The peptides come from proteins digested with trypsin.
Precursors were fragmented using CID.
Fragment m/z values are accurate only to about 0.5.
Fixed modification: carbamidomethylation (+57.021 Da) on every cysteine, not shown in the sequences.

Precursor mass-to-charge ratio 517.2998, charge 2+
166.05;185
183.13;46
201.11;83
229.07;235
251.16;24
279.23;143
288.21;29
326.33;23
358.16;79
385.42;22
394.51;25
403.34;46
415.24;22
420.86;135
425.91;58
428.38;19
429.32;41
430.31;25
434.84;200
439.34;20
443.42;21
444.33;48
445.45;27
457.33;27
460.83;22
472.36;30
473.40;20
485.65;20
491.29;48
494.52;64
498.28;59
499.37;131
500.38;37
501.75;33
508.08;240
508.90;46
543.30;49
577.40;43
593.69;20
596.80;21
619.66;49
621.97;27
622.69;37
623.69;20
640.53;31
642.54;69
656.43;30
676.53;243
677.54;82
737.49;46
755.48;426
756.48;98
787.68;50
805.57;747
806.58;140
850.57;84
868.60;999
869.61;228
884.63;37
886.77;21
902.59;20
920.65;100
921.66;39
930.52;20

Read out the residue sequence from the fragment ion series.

Neutral mass 1032.585 Da (precursor m/z 517.2998, 2+).

From a start of water plus a proton (19.018), the y ions read from the C-terminal end:
y1 166.05: +147.03 = F
y2 279.23: +113.18 = L/I
y4 491.29: +212.06 = a gap consistent with D + P, or L/I + V
y6 676.53: +185.24 = a gap consistent with A + N, or G + K/Q
y7 805.57: +129.04 = E
y8 920.65: +115.08 = D
Subtracting the last y ion from MH+: 112.94 = L/I

Here is the b series, read from the N-terminus and starting from a proton (1.007):
b2 229.07: +228.06 = a gap consistent with D + L/I, or E + V, or M + P, or N + N
b3 358.16: +129.09 = E
b4 415.24: +57.08 = G
b5 543.30: +128.06 = K/Q
b6 642.54: +99.24 = V
b7 755.48: +112.94 = L/I
b8 868.60: +113.12 = L/I
MH+ less water exceeds the last b ion by 146.98, corresponding to F

LDEGKVLLF, calculated mass 1032.586 Da, is the peptide that was matched. These steps cannot tell L from I or K from Q.

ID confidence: 0.99
Peak identities:
  166.05 y_1
  201.11 a_2
  229.07 b_2
  279.23 y_2
  358.16 b_3
  403.34 y_7^2+
  415.24 b_4
  434.84 b_8^2+
  460.83 y_8^2+
  491.29 y_4
  543.30 b_5
  642.54 b_6
  676.53 y_6
  677.54 y_6 iso1
  737.49 b_7-H2O
  755.48 b_7
  756.48 b_7 iso1
  805.57 y_7
  806.58 y_7 iso1
  850.57 b_8-H2O
  868.60 b_8
  869.61 b_8 iso1
  902.59 y_8-H2O
  920.65 y_8
  921.66 y_8 iso1